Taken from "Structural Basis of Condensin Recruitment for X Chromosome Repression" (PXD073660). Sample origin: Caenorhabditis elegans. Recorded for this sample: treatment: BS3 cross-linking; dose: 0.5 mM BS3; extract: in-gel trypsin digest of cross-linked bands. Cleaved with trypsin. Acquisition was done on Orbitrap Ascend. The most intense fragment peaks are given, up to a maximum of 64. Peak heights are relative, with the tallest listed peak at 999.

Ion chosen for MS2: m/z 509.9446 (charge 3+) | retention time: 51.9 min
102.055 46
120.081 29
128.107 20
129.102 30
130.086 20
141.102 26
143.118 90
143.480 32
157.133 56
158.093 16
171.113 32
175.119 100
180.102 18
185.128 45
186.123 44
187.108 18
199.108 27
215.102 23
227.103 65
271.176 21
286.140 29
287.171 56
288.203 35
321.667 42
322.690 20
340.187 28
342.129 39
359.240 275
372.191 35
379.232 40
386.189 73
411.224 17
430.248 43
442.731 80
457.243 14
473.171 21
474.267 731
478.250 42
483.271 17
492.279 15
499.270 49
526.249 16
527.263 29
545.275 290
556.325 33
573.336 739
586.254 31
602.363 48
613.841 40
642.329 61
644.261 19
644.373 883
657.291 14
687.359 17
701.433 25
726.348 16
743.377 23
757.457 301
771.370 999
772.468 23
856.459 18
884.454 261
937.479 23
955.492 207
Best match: K[+57.0215]LMDPELAVDALR
Probability correct: 0.70
Lower-ranked matches: [+57.0215]-KLMDPELAVDALR (0.15)
Too few site-determining ions to place the modification firmly.
Protein match: Condensin complex subunit 1 (dpy-28, Q9U2M1)
Position in protein: 882-894
Protein's organism: Caenorhabditis elegans
Neutral mass: 1526.812 Da
Ions assigned, assuming the first:
mz,ion
175.119,y1
288.203,y2
359.240,y3
474.267,y4
573.336,y5
287.171,y5++
644.373,y6
322.690,y6++
757.457,y7
379.232,y7++
492.279,y9++
430.248,b3
545.275,b4
642.329,b5
321.667,b5++
771.370,b6
386.189,b6++
884.454,b7
442.731,b7++
955.492,b8
478.250,b8++
158.093,y1-NH3
271.176,y2-NH3
457.243,y4-NH3
483.271,y9-H2O++
141.102,b2-H2O++
527.263,b4-H2O
937.479,b8-H2O
743.377,a6
856.459,a7
143.118,int AV-CO
157.133,int LA-CO
171.113,int AV
185.128,int LA
187.108,int VD-CO
199.108,int PE-CO
215.102,int VD
227.103,int PE
286.140,int AVD
340.187,int PEL
342.129,int DPE
411.224,int PELA
473.171,int MDPE
102.055,imm. E